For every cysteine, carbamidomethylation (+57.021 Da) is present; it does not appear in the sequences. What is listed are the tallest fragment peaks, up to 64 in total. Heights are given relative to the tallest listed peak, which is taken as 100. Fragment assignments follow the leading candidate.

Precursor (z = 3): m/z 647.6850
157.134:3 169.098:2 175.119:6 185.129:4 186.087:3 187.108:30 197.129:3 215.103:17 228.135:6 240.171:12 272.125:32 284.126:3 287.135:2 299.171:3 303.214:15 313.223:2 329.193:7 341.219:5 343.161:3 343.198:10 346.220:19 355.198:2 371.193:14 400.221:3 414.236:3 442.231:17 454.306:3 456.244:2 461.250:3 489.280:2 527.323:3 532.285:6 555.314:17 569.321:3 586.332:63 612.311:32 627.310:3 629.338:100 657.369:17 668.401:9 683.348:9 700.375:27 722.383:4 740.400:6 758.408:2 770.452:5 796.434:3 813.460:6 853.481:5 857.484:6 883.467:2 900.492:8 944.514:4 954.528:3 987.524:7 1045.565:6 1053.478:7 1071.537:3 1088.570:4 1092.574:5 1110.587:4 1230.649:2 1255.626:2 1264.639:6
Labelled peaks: y1 (175.119), y2 (346.220), y3 (461.250), y4 (532.285), y5 (629.338), y6 (700.375), y7 (813.460), y8 (900.492), y9 (987.524), y10 (1088.570), b2 (215.103), b3 (272.125), b4 (371.193), b5 (442.231), b6 (555.314), b7 (668.401), b9 (853.481), b10 (954.528), y2-NH3 (329.193), y5-NH3 (612.311), y6-NH3 (683.348), y7-NH3 (796.434), y8-NH3 (883.467), y10-NH3 (1071.537), b12-H2O (1110.587), a2 (187.108), a4 (343.198), a5 (414.236), a6 (527.323), internal AI-CO (157.134), internal AP (169.098), internal AI (185.129), internal GQ (186.087), internal GVA (228.135), internal PAD (284.126), internal DK(+43.01) (287.135), internal IGQ (299.171), internal GVAI (341.219), internal IGQT (400.221)
Putative peptide: DVGVAIIGQTSSLAPADK(+43.01)R
Confidence: 0.90
Also possible: -
PTMs: carbamylation on K18 | Elemental formula: C82H141N25O29 | Error: +0.2 ppm | Cleavages seen: 16 of 18

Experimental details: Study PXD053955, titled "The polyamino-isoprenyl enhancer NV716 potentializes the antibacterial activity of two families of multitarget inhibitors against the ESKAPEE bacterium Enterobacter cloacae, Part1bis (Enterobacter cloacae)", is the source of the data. Organism of origin: Enterobacter cloacae. The sample: strain: ATCC 23355; material: cell lysate; extract: streptavidin enrichment of click-labelled proteins. The digest was prepared with trypsin. What were the spectra measured on? Q Exactive Plus. The peak lists were processed by MaxQuant, which moves fragments of known charge to their 1+ m/z.